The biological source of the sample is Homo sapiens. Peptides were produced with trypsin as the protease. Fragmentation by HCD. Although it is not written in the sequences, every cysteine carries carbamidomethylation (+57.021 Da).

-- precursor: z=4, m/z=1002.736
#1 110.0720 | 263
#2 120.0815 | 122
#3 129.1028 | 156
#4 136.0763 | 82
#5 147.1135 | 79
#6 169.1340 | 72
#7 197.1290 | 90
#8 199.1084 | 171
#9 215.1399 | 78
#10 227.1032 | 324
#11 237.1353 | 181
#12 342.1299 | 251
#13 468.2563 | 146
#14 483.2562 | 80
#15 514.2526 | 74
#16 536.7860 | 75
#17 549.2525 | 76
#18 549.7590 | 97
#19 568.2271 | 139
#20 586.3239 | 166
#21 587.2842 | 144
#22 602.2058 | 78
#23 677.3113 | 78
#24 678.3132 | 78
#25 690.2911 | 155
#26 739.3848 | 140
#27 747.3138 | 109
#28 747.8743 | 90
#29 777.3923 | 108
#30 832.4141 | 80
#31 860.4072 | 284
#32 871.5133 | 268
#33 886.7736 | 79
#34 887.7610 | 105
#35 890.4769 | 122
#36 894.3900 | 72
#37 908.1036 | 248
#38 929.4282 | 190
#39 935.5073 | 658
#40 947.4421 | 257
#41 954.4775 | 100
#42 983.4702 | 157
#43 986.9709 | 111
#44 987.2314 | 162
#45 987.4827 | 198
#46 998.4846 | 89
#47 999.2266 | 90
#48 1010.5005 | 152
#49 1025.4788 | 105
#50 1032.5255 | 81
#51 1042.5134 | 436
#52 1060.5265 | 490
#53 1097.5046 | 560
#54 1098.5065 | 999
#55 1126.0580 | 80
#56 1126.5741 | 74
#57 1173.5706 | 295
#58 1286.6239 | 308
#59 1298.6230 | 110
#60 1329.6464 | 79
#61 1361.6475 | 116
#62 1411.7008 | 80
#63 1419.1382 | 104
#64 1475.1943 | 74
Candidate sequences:
  SNGFFHGISIPEPEDMETLEEKFSDVHPVALNFM[Oxidation]K - high, 90%
Intensity explained: 57%
Cleavages seen: 11 of 34
Protein: Cyclin-dependent kinase-like 4 (CDKL4, Q5MAI5)
Position in protein: 230-264
Organism: Homo sapiens
Neutral mass: 4006.915 Da
Order not shown by the fragments: S1-G7, P11-E12, P13-S24, P28-V29, A30-M34
Fragment assignments:
147.11: y(1)+
739.38: y(6)+
935.51: y(8)+
468.26: y(8)++
536.79: y(9)++
586.32: y(10)++
908.10: y(23)+++
983.47: y(25)+++
747.31: b(7)+
860.41: b(8)+
947.44: b(9)+
1060.53: b(10)+
1286.62: b(12)+
1361.65: b(24)++
1419.14: b(25)++
129.10: y(1)-H2O+
871.51: y(8)-CH4SO+
929.43: b(9)-H2O+
1042.51: b(10)-H2O+
832.41: a(8)+
1032.53: a(10)+
998.48: precursor-NH3++++
169.13: internal PV-CO
197.13: internal PV
199.11: internal PE-CO
215.14: internal TL
227.10: internal PE
237.14: internal VH
342.13: internal PED
568.23: internal PEPED
110.07: Imm-H
120.08: Imm-F